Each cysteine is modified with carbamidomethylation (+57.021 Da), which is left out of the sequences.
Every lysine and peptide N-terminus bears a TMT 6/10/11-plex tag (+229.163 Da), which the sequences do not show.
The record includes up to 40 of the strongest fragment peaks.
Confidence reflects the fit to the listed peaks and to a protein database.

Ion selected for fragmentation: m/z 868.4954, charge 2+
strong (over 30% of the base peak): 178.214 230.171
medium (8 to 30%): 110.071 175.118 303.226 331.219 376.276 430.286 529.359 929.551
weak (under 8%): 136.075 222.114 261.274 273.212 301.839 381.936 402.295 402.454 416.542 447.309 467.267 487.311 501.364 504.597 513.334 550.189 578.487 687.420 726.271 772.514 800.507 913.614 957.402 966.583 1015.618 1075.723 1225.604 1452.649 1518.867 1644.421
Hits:
1) TVVTGIEM(+15.99)FHK [very strong, 99%]
Mods: oxidation on M8
Chemical formula: C73[13C]8H132N16[15N]2O21S
Mass error: +1.1 ppm
Matched intensity: 40%
Organism: Mus musculus
Precursor neutral mass: 1734.976 Da
Residues the ladder does not order: T4-G5, M8-F9
Fragment ions: 376.276 y1+ | 513.334 y2+ | 331.219 b1+ | 430.286 b2+ | 529.359 b3+ | 687.420 b5+ | 800.507 b6+ | 929.551 b7+ | 303.226 a1+ | 402.295 a2+ | 501.364 a3+ | 772.514 a6+ | 110.071 H immonium | 230.171 cleaved tag

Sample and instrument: Biological source: Mus musculus. Cleaved with trypsin. Precursors were fragmented using HCD; instrument: LTQ Orbitrap Elite.